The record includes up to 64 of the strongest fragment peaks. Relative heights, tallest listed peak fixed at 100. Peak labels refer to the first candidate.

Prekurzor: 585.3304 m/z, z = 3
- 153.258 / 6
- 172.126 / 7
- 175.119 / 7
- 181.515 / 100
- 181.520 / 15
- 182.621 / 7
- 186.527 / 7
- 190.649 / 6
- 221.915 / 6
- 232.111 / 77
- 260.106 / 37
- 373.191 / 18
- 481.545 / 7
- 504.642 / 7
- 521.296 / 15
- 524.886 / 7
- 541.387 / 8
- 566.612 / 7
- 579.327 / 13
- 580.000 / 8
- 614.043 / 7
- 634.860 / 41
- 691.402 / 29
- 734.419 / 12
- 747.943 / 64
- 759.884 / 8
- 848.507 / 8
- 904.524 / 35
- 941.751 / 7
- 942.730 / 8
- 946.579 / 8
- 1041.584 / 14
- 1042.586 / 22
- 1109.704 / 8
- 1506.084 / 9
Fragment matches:
- 232.111: a2
- 747.943: y14^2
- 634.860: y12^2
- 260.106: b2
- 904.524: y8
- 691.402: y13^2
- 373.191: b3
- 521.296: y9^2
- 1041.584: y9
- 579.327: precursor-H2O^3
- 734.419: y6
- 175.119: y1
Rank 1: C[Carbamidomethyl]VLLGAVHGIVEALFR
Estimated confidence: highly likely, 90%
Modifications: carbamidomethylation on C1
Elemental formula: C80H132N22O20S
Theoretical neutral mass: 1752.9709 Da
Share of listed intensity explained: 56%
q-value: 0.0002
Protein match: Acetohydroxy-acid reductoisomerase (CHLRE_10g434750v5, A8IAT4)
Precursor neutral mass: 1752.969 Da

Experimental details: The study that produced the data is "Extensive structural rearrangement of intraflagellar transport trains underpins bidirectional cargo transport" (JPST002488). The sample analysed here came from Chlamydomonas reinhardtii. Proteolysis: trypsin. MS instrument: Orbitrap Eclipse.